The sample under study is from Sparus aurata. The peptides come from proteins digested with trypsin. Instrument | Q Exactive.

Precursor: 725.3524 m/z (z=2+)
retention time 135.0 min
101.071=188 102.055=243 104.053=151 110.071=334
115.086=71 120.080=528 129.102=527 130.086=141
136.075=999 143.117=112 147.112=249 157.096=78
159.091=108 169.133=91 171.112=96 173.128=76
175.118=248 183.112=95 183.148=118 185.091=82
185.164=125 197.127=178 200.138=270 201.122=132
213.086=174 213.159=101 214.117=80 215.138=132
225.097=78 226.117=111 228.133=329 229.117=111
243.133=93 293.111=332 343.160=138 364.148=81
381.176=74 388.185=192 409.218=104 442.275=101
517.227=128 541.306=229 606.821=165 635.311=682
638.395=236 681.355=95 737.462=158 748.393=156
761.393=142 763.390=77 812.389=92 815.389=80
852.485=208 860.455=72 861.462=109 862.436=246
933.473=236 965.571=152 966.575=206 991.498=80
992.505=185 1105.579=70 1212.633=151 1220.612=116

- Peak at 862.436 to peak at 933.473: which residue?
  They sit 71.037 apart, and that matches alanine (A) (residue mass 71.037).

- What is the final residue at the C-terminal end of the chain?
  Arginine (R).

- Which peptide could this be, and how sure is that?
  #1 [-17.0265]-QLYEANLPESFR (99%)

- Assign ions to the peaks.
  101.07	Q immonium
102.06	E immonium
120.08	F immonium
136.08	Y immonium
175.12	y1
197.13	a2
364.15	internal-YEA
388.19	b3
409.22	y3
517.23	b4
635.31	y5
748.39	y6
815.39	b7
862.44	y7
933.47	y8

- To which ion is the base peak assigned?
  m/z 136.075 represents Y immonium, namely the immonium ion of tyrosine.

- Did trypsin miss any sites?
  The peptide contains none.

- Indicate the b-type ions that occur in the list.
  b3, b4 and b7.